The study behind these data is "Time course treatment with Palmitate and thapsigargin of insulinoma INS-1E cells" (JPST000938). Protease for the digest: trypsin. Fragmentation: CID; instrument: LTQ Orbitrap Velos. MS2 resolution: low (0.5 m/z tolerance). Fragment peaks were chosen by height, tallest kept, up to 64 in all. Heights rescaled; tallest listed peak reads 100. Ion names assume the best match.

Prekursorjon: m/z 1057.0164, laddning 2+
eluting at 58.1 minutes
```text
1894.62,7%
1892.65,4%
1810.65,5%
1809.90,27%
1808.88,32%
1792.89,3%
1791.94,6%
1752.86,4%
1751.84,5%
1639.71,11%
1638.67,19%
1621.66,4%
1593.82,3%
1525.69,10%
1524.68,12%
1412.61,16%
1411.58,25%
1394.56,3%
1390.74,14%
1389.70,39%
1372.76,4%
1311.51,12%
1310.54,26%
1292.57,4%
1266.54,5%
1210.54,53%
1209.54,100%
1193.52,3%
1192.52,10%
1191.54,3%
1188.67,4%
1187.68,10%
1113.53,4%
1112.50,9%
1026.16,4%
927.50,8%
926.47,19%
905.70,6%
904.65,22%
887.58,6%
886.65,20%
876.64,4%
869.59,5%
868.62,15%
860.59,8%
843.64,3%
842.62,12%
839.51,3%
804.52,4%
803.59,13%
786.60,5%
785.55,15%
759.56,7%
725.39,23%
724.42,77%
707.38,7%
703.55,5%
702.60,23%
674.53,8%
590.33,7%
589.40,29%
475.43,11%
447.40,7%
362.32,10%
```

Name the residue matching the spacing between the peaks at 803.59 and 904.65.
Subtraction gives 101.06, which matches the residue mass of threonine (T) (101.05).

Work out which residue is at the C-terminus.
Arginine [R].

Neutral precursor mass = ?
Using (m/z − 1.00728) × 2, the mass is 2112.018 Da.

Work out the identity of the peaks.
724.42 -> y6 | 839.51 -> y7 +D | 926.47 -> y8 +S | 1112.50 -> y10 +GE | 1209.54 -> y11 +P | 1310.54 -> y12 +T | 1411.58 -> y13 +T | 1524.68 -> y14 +L | 1638.67 -> y15 +N | 1751.84 -> y16 +L | 362.32 -> b1 +(+304.21)-G | 475.43 -> b2 +L | 589.40 -> b3 +N | 702.60 -> b4 +L | 803.59 -> b5 +T | 904.65 -> b6 +T | 1187.68 -> b9 +PGE | 1389.70 -> b11 +SD | 1593.82 -> b13 +GF | 707.38 -> y6-17 | 1191.54 -> y11-18 | 1192.52 -> y11-17 | 1292.57 -> y12-18 | 1394.56 -> y13-17 | 1621.66 -> y15-17 | 785.55 -> b5-18 | 886.65 -> b6-18 | 1372.76 -> b11-17 | 447.40 -> a2 | 674.53 -> a4 | 590.33 -> b3+i | 703.55 -> b4+i | 725.39 -> y6+i | 804.52 -> b5+i | 905.70 -> b6+i | 927.50 -> y8+i | 1113.53 -> y10+i | 1188.67 -> b9+i | 1193.52 -> y11-17+i | 1210.54 -> y11+i | 1311.51 -> y12+i | 1390.74 -> b11+i | 1412.61 -> y13+i | 1525.69 -> y14+i | 1639.71 -> y15+i | 1752.86 -> y16+i

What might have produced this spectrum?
{"(+304.21)-GLNLTTPGESDGFC(+57.02)ANR": "99%"}

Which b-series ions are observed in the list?
b1, b2, b3, b4, b5, b6, b9, b11 and b13.

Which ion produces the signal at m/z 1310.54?
The identity of the m/z 1310.54 peak is y12: the last 12 residues (TPGESDGFCANR), charge 1+.